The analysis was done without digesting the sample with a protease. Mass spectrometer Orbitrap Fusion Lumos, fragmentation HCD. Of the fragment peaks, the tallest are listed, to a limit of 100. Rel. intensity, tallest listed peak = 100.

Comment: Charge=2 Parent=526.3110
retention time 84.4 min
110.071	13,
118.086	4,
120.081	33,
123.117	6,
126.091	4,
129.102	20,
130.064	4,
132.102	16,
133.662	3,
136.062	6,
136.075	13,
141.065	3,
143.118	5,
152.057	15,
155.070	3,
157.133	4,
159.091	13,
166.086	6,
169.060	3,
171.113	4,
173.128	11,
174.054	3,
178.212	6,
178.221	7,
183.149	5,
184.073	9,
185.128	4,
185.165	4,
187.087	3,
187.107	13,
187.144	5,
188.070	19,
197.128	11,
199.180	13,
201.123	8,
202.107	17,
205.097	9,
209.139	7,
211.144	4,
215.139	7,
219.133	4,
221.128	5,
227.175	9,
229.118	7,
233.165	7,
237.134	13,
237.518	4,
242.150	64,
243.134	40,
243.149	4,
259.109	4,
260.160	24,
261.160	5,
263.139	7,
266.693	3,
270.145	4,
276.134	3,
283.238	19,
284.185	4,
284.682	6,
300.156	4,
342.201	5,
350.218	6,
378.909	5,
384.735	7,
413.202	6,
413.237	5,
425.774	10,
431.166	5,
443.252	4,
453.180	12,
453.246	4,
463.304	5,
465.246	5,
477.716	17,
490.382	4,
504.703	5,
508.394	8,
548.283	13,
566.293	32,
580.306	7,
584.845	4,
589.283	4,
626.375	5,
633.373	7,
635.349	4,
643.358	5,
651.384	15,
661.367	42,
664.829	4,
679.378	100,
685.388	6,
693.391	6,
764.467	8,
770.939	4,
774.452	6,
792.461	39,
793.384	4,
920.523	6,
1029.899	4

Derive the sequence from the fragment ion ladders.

Precursor m/z = 526.3110, charge = 2+, neutral mass = 1050.607 Da.

The b ions, taken from the N-terminus, build up from a proton (1.007):
b2 237.134: +236.127 = possibly H + V
b3 350.218: +113.084 = L/I
b4 465.246: +115.028 = D
b5 566.293: +101.047 = T
b6 679.378: +113.085 = L/I
b7 792.461: +113.083 = L/I
b8 920.523: +128.062 = Q
Delta mass, final b ion to full peptide (MH+ minus water): 113.08 = L/I

These steps get as far as <236.127>LDTLLQL, leaving the gaps open. Each L may be isoleucine.

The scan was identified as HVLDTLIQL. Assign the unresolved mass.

236.127 Da is HV, whose residues add up to 236.127.
Peptide mass: 1050.607 Da (calculated).

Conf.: almost certain
Ion assignments:
110.071  imm H
132.102  y1
209.139  a2
237.134  b2
242.150  y2-H2O
243.134  y2-NH3
260.160  y2
350.218  b3
443.252  int LDTL
465.246  b4
548.283  b5-H2O
566.293  b5
651.384  a6
661.367  b6-H2O
679.378  b6
764.467  a7
774.452  b7-H2O
792.461  b7
920.523  b8